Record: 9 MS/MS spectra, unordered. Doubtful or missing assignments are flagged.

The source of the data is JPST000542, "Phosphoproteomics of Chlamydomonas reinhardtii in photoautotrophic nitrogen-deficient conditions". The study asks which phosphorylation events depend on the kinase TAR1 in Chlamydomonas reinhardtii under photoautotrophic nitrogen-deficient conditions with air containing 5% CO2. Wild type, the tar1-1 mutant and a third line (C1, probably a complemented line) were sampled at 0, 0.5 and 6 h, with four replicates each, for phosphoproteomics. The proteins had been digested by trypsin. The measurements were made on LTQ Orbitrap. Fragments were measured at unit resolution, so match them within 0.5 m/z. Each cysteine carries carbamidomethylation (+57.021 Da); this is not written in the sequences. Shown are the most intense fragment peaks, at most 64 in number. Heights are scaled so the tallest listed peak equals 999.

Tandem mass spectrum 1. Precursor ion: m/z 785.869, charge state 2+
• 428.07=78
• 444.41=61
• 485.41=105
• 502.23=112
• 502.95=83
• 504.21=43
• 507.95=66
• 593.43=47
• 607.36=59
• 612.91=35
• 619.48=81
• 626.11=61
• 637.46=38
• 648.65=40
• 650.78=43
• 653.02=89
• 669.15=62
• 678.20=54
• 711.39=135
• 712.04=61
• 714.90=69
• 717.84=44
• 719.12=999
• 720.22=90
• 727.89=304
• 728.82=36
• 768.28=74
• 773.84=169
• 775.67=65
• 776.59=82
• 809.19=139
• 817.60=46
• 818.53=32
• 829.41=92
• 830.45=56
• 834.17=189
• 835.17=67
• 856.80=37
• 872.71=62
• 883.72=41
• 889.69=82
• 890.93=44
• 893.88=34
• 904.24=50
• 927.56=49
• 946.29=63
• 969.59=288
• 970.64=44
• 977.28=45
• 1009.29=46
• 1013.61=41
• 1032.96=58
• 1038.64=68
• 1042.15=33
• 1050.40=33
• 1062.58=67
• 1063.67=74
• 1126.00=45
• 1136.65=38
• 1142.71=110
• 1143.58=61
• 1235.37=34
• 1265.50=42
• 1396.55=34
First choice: EGFTS[Phospho]PPPAYGVLR - good, 95%
Modified residues: phosphorylation on S5; Theoretical neutral mass: 1569.7229 Da; Matched intensity: 21%; Precursor neutral mass: 1569.723 Da; Residues whose order the peaks leave open: E1-F3, G11-L13
Marked peaks:
y9	969.59
y9++	485.41
prec-H2O++	776.59
y11++	619.48
a7	768.28
y10-H3PO4	1038.64
b9-H2O	946.29
y4	444.41
y5	607.36
y6	678.20
y9 iso1	970.64
b5-H3PO4	504.21
b12-H2O	1265.50
y10	1136.65
b13	1396.55

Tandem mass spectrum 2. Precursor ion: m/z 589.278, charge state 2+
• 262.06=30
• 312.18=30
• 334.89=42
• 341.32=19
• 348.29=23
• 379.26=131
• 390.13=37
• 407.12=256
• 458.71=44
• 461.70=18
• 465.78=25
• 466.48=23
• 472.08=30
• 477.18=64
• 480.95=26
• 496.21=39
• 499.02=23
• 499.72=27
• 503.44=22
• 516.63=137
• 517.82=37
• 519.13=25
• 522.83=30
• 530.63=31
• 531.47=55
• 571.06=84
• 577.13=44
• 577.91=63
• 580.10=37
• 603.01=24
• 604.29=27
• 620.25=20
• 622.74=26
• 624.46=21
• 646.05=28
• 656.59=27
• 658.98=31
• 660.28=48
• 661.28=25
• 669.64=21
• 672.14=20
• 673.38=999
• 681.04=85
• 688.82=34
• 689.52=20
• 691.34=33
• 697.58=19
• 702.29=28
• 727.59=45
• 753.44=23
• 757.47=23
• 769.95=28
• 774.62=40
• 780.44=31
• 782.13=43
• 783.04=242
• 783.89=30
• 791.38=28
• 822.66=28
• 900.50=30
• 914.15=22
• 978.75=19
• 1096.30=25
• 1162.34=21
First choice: [Gln->pyro-Glu]-QLS[Phospho]LPSVQDK - good, 90%
Modified residues: cyclisation to pyroglutamate on the N-terminus and phosphorylation on S3; Theoretical neutral mass: 1176.5428 Da; Matched intensity: 37%; Precursor neutral mass: 1176.541 Da; Residues whose order the peaks leave open: Q1-L4, P5-V7, D9-K10
Marked peaks:
y6	673.38
b4-H3PO4	407.12
y3	390.13
y2	262.06
b6-NH3	672.14

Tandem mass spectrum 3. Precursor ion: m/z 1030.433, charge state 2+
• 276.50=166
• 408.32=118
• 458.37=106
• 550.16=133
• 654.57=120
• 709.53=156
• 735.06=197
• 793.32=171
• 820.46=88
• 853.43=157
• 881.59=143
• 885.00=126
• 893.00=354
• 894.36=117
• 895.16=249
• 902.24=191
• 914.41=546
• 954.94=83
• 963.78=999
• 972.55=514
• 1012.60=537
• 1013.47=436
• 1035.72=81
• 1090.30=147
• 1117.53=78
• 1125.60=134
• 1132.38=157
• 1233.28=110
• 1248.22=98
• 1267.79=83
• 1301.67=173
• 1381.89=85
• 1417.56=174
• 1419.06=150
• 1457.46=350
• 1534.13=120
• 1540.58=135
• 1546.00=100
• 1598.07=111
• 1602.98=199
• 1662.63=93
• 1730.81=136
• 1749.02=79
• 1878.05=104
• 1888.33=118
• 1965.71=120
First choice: EQAEGAGPSTS[Phospho]AGAGGSAAEFK - tentative, 45% or EQAEGAGPSTSAGAGGS[Phospho]AAEFK - speculative, 35% or EQAEGAGPST[Phospho]SAGAGGSAAEFK - speculative, 5%
The peaks do not settle the modification site.
Precursor neutral mass: 2058.851 Da
Marked peaks, taking the likeliest candidate:
y20-H2O++	893.00
y18	1602.98
y20++	902.24
y15	1417.56
y12	1132.38
y7 or y15++	709.53
b13-H3PO4	1125.60
y10	894.36
y13	1233.28
b4	458.37
y17	1546.00
y9-NH3	820.46
b20-H2O	1749.02

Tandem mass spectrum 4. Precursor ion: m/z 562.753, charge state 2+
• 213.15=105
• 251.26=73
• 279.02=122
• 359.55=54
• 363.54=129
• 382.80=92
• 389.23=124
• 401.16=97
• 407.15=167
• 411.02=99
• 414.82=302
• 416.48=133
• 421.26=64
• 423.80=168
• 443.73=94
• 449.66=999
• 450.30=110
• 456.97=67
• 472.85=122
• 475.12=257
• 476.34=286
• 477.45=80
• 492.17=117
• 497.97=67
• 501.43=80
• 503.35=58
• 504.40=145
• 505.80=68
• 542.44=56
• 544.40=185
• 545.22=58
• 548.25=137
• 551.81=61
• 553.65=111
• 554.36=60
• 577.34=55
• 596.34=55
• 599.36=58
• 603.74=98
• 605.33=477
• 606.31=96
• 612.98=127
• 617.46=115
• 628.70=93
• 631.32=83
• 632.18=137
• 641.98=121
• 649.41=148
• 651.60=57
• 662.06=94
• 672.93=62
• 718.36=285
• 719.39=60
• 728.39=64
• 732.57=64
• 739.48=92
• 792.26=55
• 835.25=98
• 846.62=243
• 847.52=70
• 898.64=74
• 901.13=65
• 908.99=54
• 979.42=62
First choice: DYQLEWDR - firm, 99%
Modified residues: none; Theoretical neutral mass: 1123.4934 Da; Matched intensity: 38%; Precursor neutral mass: 1123.491 Da; Residues whose order the peaks leave open: D1-Y2, D7-R8
Marked peaks:
y4	605.33
y6-H2O++	414.82
y3	476.34
y5	718.36
y6	846.62
y6++	423.80
b3	407.15
b5	649.41
b3-H2O	389.23
b2	279.02
prec-H2O++	553.65
b6	835.25
y4 iso1	606.31
b5-H2O	631.32
y3 iso1	477.45
a2	251.26
y6 iso1	847.52
y5 iso1	719.39
b4-NH3	503.35

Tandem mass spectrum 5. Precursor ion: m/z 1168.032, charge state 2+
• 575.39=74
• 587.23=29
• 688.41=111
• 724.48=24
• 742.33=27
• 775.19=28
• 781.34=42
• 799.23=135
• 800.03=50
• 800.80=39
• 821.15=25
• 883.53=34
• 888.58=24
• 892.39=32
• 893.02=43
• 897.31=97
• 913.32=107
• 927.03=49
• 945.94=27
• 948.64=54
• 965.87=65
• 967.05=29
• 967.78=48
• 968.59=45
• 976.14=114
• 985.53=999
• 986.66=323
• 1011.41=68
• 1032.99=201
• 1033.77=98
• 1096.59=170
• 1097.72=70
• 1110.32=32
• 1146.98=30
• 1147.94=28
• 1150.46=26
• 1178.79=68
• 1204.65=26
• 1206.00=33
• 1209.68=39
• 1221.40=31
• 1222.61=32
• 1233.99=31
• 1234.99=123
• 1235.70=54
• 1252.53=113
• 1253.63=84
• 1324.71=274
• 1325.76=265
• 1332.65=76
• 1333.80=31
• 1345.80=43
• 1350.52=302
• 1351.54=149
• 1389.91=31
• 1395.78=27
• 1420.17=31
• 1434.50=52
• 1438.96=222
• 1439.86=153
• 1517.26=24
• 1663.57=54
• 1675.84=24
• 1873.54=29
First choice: GDPDS[Phospho]PTFNPLEPSILSGAGQR - firm, 98%
Modified residues: phosphorylation on S5; Theoretical neutral mass: 2334.0529 Da; Matched intensity: 75%; Precursor neutral mass: 2334.049 Da; Residues whose order the peaks leave open: G1-D4, P6-F8, P10-L11, S14-I15, S17-R22
Marked peaks:
y10	985.53
y10 iso1	986.66
b12	1350.52
y13	1324.71
y13 iso1	1325.76
y14	1438.96
y20-H3PO4++	1032.99
y11-H2O	1096.59
y14 iso1	1439.86
b12 iso1	1351.54
b8-H3PO4	799.23
y18++	976.14
b12-H3PO4	1252.53
y7	688.41
b9-H3PO4	913.32
b8	897.31
b12-H3PO4 iso1	1253.63
b12-H2O	1332.65
y6	575.39
y11-H2O iso1	1097.72
b9	1011.41
b8-H3PO4 iso1	800.03
y18-H3PO4++	927.03
y12-H2O	1209.68
y17++	892.39
b12-H2O iso1	1333.80
b11	1221.40
y9	888.58

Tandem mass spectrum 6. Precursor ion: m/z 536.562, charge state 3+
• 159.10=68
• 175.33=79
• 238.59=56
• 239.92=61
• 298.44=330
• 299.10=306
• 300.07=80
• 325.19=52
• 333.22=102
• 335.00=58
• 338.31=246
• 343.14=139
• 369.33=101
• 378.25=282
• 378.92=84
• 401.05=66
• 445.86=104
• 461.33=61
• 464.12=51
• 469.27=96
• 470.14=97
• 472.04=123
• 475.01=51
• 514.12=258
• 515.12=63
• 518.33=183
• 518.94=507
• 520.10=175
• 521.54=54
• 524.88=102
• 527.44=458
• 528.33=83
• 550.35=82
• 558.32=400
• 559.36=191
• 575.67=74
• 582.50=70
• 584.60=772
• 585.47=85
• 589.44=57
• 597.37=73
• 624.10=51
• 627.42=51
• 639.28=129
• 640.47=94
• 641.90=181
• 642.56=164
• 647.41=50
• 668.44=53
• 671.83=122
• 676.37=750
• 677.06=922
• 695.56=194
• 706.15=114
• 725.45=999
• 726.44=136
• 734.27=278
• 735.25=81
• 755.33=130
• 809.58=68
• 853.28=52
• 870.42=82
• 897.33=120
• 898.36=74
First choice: SAS[Phospho]DPSLDSPTHWK - good, 95%
Modified residues: phosphorylation on S3; Theoretical neutral mass: 1606.6665 Da; Matched intensity: 37%; Precursor neutral mass: 1606.664 Da; Residues whose order the peaks leave open: S1-A2, P5-L7, T11-H12, W13-K14
Marked peaks:
y12++	725.45
y10++	584.60
y12-H3PO4++	676.37
b10++	518.94
b8-H3PO4++ or y6++	378.25
y11++	641.90
b4-H3PO4	343.14
y6	755.33
y2	333.22
y3 or b10-H3PO4++	470.14
y7	870.42
b12-H3PO4++	589.44
y5	668.44
b8	853.28

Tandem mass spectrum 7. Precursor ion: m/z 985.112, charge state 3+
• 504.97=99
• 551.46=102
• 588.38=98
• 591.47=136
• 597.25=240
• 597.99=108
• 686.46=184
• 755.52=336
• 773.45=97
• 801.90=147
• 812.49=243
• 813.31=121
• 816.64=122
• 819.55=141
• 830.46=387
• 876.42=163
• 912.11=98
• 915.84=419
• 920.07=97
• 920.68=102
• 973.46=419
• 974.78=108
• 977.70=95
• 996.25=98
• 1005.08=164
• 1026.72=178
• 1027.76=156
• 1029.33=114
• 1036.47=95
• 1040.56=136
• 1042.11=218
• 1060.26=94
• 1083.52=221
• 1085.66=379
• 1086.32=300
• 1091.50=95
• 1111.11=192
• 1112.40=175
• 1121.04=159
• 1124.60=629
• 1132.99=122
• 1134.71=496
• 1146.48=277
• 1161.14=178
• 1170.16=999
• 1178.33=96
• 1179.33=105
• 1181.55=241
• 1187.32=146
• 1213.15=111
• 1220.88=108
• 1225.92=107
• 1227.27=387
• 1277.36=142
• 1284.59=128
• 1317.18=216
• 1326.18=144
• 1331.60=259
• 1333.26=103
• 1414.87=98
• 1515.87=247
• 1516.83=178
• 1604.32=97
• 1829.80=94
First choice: EQDEIASGDPAAFLASGLGPDGS[Phospho]TGGGLQR - tentative, 50% or EQDEIASGDPAAFLASGLGPDGST[Phospho]GGGLQR - tentative, 40%
The peaks do not settle the modification site.
Precursor neutral mass: 2952.314 Da
Marked peaks, taking the likeliest candidate:
y25++	1170.16
y11	1124.60
y24++	1134.71
b19++	915.84
b8 or b17++	830.46
y24-H3PO4++ or a11	1085.66
y16++	755.52
b13	1331.60
b15	1515.87
y12	1181.55
b5-H2O	597.25
y12-H3PO4	1083.52
y23-H3PO4++	1042.11
b28-H2O++	1317.18
b6	686.46
y11-H3PO4	1026.72
b15 iso1	1516.83
y21++	1005.08
b16++	801.90
b28++	1326.18
b28-H3PO4++	1277.36
y12++	591.47
b27-H3PO4++	1220.88
y21-H2O++	996.25
b7	773.45
y23++	1091.50
b19	1829.80

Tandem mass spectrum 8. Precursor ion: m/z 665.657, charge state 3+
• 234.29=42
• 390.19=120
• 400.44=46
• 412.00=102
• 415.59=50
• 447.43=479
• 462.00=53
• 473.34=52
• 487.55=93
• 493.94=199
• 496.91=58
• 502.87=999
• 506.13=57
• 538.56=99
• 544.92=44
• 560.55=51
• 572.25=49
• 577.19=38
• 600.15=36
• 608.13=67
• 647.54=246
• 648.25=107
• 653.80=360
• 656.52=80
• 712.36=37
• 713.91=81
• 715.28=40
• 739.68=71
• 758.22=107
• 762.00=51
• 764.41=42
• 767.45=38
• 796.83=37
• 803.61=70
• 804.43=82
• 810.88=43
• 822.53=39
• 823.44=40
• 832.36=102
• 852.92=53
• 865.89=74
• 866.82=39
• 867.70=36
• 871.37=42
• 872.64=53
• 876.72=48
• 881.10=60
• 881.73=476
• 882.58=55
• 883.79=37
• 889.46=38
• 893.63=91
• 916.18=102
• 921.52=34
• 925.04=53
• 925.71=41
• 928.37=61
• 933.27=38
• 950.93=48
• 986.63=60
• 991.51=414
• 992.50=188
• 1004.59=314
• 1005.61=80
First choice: SGSGT[Phospho]VTHLAPELFQVGSK - tentative, 45% or SGS[Phospho]GTVTHLAPELFQVGSK - speculative, 35% or S[Phospho]GSGTVTHLAPELFQVGSK - speculative, 15%
The peaks do not settle the modification site.
Precursor neutral mass: 1993.949 Da
Marked peaks, taking the likeliest candidate:
y9++	502.87
b10-H3PO4++	447.43
b17++	881.73
b10	991.51
y9	1004.59
y9-H2O++	493.94
b10 iso1	992.50
y4	390.19
y6-NH3	648.25
b9-H3PO4++	412.00
b17-H3PO4++	832.36
b18-H2O++	916.18
y10++	538.56
b10-H2O++	487.55
b10-H3PO4	893.63
y13++	713.91
y9 iso1	1005.61
b18++	925.04
b16++	852.92
b12-H3PO4++	560.55
b7-H3PO4	572.25
b11++	544.92
y2	234.29
b9-H3PO4	822.53

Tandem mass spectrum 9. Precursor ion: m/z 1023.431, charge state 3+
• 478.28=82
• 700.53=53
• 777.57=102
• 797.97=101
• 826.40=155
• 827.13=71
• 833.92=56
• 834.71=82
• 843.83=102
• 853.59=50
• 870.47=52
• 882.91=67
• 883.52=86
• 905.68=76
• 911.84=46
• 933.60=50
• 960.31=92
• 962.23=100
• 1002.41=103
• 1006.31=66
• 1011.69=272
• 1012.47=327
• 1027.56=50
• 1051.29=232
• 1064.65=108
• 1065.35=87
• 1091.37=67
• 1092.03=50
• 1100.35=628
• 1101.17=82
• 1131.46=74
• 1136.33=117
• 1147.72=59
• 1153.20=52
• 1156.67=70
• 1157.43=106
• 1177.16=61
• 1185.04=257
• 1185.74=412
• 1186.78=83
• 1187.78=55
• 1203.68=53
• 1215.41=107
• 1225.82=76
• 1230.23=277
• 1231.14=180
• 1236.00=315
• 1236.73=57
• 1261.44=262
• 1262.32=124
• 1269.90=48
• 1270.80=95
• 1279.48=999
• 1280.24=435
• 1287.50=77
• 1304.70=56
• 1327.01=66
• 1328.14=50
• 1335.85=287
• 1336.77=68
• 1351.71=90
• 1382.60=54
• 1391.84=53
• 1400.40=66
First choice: GVNQLSTGIAM[Oxidation]SELGGHGPDDSDDDEIS[Phospho]R - tentative, 55% or GVNQLSTGIAM[Oxidation]SELGGHGPDDS[Phospho]DDDEISR - tentative, 45%
The peaks do not settle the modification site.
Precursor neutral mass: 3067.271 Da
Marked peaks, taking the likeliest candidate:
y24++	1279.48
y20++	1100.35
b24++	1185.74
y25++	1335.85
y24-H3PO4++	1230.23
y22++	1185.04
y19++	1064.65
b12-H2O	1157.43
y15-H3PO4++	777.57
y14++	797.97
b17++	834.71
b13-NH3	1287.50
y9	1131.46
y21++	1156.67
y16++	882.91
y12	1400.40
b13	1304.70
y16-H3PO4++	833.92
y12-H2O	1382.60
b9	870.47
b19++	911.84